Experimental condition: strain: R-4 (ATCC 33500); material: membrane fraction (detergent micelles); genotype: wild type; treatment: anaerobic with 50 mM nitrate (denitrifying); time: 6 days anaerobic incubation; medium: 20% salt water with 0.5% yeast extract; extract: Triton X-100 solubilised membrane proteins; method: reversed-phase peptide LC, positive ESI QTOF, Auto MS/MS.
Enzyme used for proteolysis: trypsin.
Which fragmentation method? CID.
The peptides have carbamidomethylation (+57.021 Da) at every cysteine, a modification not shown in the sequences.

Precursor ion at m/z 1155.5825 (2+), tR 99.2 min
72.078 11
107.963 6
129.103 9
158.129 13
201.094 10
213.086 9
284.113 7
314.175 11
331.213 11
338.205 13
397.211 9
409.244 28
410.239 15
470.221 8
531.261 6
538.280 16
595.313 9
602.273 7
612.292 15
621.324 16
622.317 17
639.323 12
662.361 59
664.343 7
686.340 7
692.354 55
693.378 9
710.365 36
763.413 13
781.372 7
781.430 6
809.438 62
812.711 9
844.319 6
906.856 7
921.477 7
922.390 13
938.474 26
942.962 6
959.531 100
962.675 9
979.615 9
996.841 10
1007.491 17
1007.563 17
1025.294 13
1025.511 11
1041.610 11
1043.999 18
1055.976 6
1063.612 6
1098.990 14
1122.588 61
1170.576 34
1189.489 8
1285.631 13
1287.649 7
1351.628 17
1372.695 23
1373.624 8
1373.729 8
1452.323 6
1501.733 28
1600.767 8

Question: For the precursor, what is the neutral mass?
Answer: First m/z − 1.00728, then × 2: 2309.150 Da.

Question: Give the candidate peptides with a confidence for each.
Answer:
  (-17.03)-QLIAETAVESYYPVTPYAGVR (prob. 99%)

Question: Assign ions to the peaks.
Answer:
  72.078 immonium V
  331.213 y3+
  338.205 b3+
  409.244 b4+
  538.280 b5+
  621.324 b6-H2O+
  622.317 b6-NH3+
  639.323 b6+
  662.361 y6+
  692.354 b7-H2O+
  710.365 b7+
  763.413 y7+
  809.438 b8+
  938.474 b9+
  942.962 y17-NH3++
  959.531 y9+
  1007.491 b10-H2O+
  1025.511 b10+
  1122.588 y10+
  1170.576 b11-H2O+
  1351.628 b12+
  1372.695 y12+
  1501.733 y13+

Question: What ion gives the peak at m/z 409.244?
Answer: The ion b4+ accounts for m/z 409.244: the first 4 residues (QLIA), charge 1+.

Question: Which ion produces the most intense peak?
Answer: Ion y9+ is the peak at m/z 959.531: the last 9 residues (PVTPYAGVR), charge 1+.